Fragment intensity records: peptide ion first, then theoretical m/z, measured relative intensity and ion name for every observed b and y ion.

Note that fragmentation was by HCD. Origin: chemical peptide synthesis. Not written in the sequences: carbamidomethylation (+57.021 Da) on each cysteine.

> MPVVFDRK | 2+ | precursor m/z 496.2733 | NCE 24
[147.11,2] = y1
[229.10,9] = b2
[303.21,9] = y2
[328.17,22] = b3
[382.23,11] = y6++
[418.24,4] = y3
[423.22,1] = b7++
[427.24,8] = b4
[430.75,100] = y7++
[565.31,25] = y4
[664.38,32] = y5
[689.33,4] = b6
[763.45,27] = y6
[860.50,25] = y7

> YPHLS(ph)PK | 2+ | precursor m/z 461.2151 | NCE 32
[147.11,39] = y1
[244.17,100] = y2
[261.12,24] = b2
[331.16,90] = y5++
[379.68,73] = y6++
[398.18,12] = b3
[411.16,12] = y3
[524.25,11] = y4
[661.31,36] = y5
[758.36,18] = y6

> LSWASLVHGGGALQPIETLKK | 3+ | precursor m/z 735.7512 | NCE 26
[147.11,6] = y1
[201.12,26] = b2
[275.21,5] = y2
[387.20,7] = b3
[414.76,34] = y7++
[458.24,5] = b4
[533.28,2] = b11++
[568.80,9] = b12++
[618.38,6] = y5
[625.34,6] = b13++
[656.39,4] = y13++
[689.37,11] = b14++
[724.91,21] = y14++
[731.47,4] = y6
[774.45,12] = y15++
[828.52,100] = y7
[830.99,9] = y16++
[874.51,55] = y17++
[909.48,5] = b18++
[910.03,51] = y18++
[951.50,4] = b9
[956.58,10] = y8
[1003.07,57] = y19++
[1046.58,40] = y20++
[1069.66,4] = y9
[1136.58,21] = b12
[1249.67,18] = b13
[1254.74,4] = y12
[1311.76,4] = y13
[1377.73,11] = b14

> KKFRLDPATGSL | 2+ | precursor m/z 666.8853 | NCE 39
[132.10,32] = y1
[219.13,42] = y2
[257.20,4] = b2
[276.16,5] = y3
[377.20,4] = y4
[394.74,16] = b6++
[404.27,3] = b3
[443.27,4] = b7++
[478.79,13] = b8++
[529.31,10] = b9++
[545.29,11] = y6
[557.82,8] = b10++
[560.37,9] = b4
[601.34,6] = b11++
[673.45,3] = b5
[788.48,100] = b6
[885.53,4] = b7
[956.57,17] = b8
[1057.62,3] = b9
[1076.57,11] = y10
[1114.64,8] = b10
[1201.67,2] = b11
[1204.67,5] = y11